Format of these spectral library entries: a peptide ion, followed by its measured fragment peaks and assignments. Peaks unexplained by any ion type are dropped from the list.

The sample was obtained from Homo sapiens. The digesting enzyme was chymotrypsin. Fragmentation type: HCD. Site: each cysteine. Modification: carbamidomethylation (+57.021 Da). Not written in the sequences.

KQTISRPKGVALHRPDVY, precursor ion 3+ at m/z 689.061
182.081 0.05 [y_1]; 239.150 0.08 [b_2-18]; 240.134 0.13 [b_2-17]; 257.161 0.09 [b_2]
356.229 0.22 [internal-KGVA]; 640.396 0.05 [b_12(2+)]; 646.364 0.06 [y_17(3+)]; 683.056 0.08 [prec-18(3+)]
683.387 0.29 [prec-17(3+)]; 786.389 0.12 [y_6]; 797.944 0.10 [y_14(2+)]; 798.444 0.12 [y_14(2+) M+1]
854.486 0.15 [y_15(2+)]; 893.016 0.05 [b_16(2+)]; 896.003 0.05 [y_16-18(2+)]; 896.499 0.11 [y_16-17(2+)]
899.473 0.06 [y_7]; 905.010 1.00 [y_16(2+)]; 960.033 0.08 [y_17-18(2+)]; 960.528 0.24 [y_17-17(2+)]
969.038 0.59 [y_17(2+)]; 969.540 0.89 [y_17(2+) M+1]; 1351.746 0.08 [y_12]
Reliability: near certain

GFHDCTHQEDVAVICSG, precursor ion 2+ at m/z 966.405
220.075 0.02 [internal-CS-28]; 246.127 0.03 [internal-IC-28]; 248.070 0.08 [internal-CS]; 274.122 0.17 [internal-IC]
305.091 0.06 [y_3-18]; 323.102 0.31 [y_3]; 324.145 0.02 [b_3-18]; 342.156 0.03 [b_3]
361.154 0.02 [internal-ICS]; 373.190 0.03 [internal-VIC]; 418.176 0.02 [y_4-18]; 436.186 0.08 [y_4]
457.183 0.02 [b_4]; 492.193 0.02 [b_8(2+)]; 556.714 0.03 [b_9(2+)]; 605.223 0.02 [b_10-18(2+)]
606.292 0.02 [y_6]; 614.228 0.31 [b_10(2+)]; 617.214 0.02 [b_5]; 654.757 0.02 [b_11-18(2+)]
663.762 0.43 [b_11(2+)]; 690.275 0.05 [b_12-18(2+)]; 699.281 1.00 [b_12(2+)]; 718.262 0.02 [b_6]
739.810 0.02 [b_13-18(2+)]; 740.307 0.02 [b_13-17(2+)]; 748.815 0.34 [b_13(2+)]; 805.357 0.05 [b_14(2+)]
805.859 0.06 [b_14(2+) M+1]; 827.326 0.02 [a_7]; 855.320 0.07 [b_7]; 885.373 0.02 [b_15(2+)]
983.378 0.08 [b_8]; 1112.421 0.06 [b_9]; 1227.447 0.13 [b_10]; 1298.519 0.02 [a_11]
1326.515 0.15 [b_11]; 1380.537 0.02 [b_12-17]; 1397.552 0.27 [b_12]; 1468.625 0.04 [a_13]
1478.611 0.02 [b_13-18]; 1496.620 0.30 [b_13]; 1609.704 0.12 [b_14]
Reliability: near certain

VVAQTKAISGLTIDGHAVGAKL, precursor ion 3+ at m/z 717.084
171.149 0.97 [a_2]; 199.144 0.65 [b_2]; 200.103 0.12 [internal-AQ]; 230.150 0.13 [internal-TK]
260.197 0.27 [y_2]; 270.181 0.15 [b_3]; 301.151 0.10 [internal-AQT]; 376.724 0.11 [y_8(2+)]
388.255 0.28 [y_4]; 398.240 0.11 [b_4]; 487.324 0.19 [y_5]; 490.780 0.12 [y_10(2+)]
499.288 0.10 [b_5]; 541.304 0.15 [y_11(2+)]; 558.361 0.27 [y_6]; 651.038 0.19 [y_20(3+)]
695.420 0.13 [y_7]; 698.419 0.22 [b_7]; 711.078 0.11 [prec-18(3+)]; 752.441 0.41 [y_8]
761.932 0.10 [y_16(2+)]; 796.444 0.11 [b_16(2+)]; 796.945 0.12 [b_16(2+) M+1]; 811.504 0.19 [b_8]
825.981 0.17 [y_17(2+)]; 831.961 0.19 [b_17(2+)]; 849.457 0.16 [y_9-18]; 867.468 1.00 [y_9]
876.503 0.17 [y_18(2+)]; 881.496 0.14 [b_18(2+)]; 910.006 0.11 [b_19(2+)]; 931.528 0.12 [y_19-18(2+)]
945.525 0.27 [b_20(2+)]; 955.556 0.36 [b_10]; 976.051 0.46 [y_20(2+)]; 980.551 0.56 [y_10]
1068.639 0.19 [b_11]; 1081.599 0.57 [y_11]; 1151.677 0.15 [b_12-18]; 1169.687 0.17 [b_12]
1251.704 0.20 [y_13]; 1338.733 0.32 [y_14]; 1451.818 0.11 [y_15]
Reliability: near certain